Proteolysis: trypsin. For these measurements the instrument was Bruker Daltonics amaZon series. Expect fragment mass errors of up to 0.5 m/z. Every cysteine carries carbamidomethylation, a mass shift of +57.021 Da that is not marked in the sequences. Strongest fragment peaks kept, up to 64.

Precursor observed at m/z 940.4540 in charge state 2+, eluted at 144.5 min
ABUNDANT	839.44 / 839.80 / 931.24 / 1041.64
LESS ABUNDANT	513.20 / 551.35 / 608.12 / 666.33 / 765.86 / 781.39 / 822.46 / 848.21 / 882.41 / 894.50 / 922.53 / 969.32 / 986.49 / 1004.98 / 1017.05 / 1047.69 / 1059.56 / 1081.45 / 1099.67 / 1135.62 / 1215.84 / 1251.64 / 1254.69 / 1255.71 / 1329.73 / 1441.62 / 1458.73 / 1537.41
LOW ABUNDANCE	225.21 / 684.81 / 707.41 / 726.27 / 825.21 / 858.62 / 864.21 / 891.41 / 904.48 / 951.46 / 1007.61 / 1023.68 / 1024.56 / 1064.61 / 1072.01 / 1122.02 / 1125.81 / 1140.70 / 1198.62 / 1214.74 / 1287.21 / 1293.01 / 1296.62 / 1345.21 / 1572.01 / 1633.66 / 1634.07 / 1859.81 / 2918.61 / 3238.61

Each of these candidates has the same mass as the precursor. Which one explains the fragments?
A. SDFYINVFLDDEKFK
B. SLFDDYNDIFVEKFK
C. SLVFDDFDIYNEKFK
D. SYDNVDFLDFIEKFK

Option A: SDFYINVFLDDEKFK. Count of matched b and y ions: 16 for A, 4 for B, 4 for C and 3 for D.

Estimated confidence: high, 99%
Matched peaks: {"551.35": "y4", "666.33": "y5", "781.39": "y6", "894.50": "y7", "1041.64": "y8", "1140.70": "y9", "1254.69": "y10", "765.86": "y12^2+", "839.80": "y13^2+", "513.20": "b4", "839.44": "b7", "986.49": "b8", "1099.67": "b9", "1214.74": "b10", "1329.73": "b11", "1458.73": "b12", "1023.68": "y8-H2O", "1024.56": "y8-NH3", "822.46": "b7-NH3", "1081.45": "b9-H2O", "1441.62": "b12-NH3", "931.24": "p-H2O^2+", "1255.71": "y10 M+1"}